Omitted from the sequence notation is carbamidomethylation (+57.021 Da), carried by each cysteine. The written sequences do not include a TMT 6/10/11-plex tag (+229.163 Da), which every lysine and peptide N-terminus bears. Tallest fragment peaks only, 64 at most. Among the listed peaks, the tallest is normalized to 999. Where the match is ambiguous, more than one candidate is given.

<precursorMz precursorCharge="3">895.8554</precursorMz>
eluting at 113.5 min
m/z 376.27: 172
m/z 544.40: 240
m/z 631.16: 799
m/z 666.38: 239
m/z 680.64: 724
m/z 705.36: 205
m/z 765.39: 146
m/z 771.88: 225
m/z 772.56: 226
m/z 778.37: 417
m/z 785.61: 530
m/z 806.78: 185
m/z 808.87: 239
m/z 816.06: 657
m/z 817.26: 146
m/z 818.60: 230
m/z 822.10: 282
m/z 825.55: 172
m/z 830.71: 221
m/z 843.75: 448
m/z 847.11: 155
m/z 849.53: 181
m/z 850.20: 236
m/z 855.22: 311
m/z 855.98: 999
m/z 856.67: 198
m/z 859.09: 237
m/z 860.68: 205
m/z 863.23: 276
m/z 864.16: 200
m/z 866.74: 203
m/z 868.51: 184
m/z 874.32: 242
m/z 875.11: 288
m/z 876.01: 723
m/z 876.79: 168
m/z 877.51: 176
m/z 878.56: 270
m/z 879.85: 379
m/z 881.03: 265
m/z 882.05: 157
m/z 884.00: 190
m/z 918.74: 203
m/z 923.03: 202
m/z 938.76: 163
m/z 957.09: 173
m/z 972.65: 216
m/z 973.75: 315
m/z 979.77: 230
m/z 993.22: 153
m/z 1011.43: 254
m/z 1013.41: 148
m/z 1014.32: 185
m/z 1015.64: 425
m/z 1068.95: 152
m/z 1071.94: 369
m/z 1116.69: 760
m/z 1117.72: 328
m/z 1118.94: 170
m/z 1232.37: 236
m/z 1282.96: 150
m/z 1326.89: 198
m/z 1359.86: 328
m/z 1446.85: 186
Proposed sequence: AGRPVMPPPQVPLPTSSISPAK
Confidence in the match: probable, 90%
Modified residues: only the fixed ones
Elemental formula: C116[13C]8H207N29[15N]2O32S
Theoretical neutral mass: 2684.5453 Da
Error: -0.4 ppm
Backbone bonds with an ion: 7 of 21
From protein: Tyrosine-protein kinase ABL2 (ABL2, P42684)
Residues the ladder does not order: A1-M6, P8-V11, P12-L13, P14-T15, S16-S19, P20-A21
Peak identities: 376.27 is y(1); 544.40 is y(3); 631.16 is b(10)²⁺ or y(4); 680.64 is b(11)²⁺; 785.61 is b(13)²⁺; 918.74 is y(7); 923.03 is y(16)²⁺; 938.76 is b(7); 979.77 is y(17)-H2O²⁺; 1071.94 is b(19)²⁺; 1116.69 is y(9); 1117.72 is y(9) iso1; 1326.89 is y(11); 1359.86 is b(11)

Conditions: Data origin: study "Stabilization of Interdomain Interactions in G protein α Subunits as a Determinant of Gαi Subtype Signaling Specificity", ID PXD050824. Sample origin: Homo sapiens. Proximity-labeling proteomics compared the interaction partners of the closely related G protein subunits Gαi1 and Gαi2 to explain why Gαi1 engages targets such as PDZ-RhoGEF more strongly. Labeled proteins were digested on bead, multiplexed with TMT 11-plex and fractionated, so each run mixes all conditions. On-bead tryptic digestion of proximity-labeled proteins, TMT 11-plex labeling, high-pH reversed-phase fractionation into eight fractions; nanoLC C18 50 cm, Orbitrap Fusion with multinotch SPS-MS3 quantitation. The digesting enzyme was trypsin. How were the spectra acquired? On Orbitrap Fusion, using CID. The fragment scans are low resolution (about ±0.5 m/z).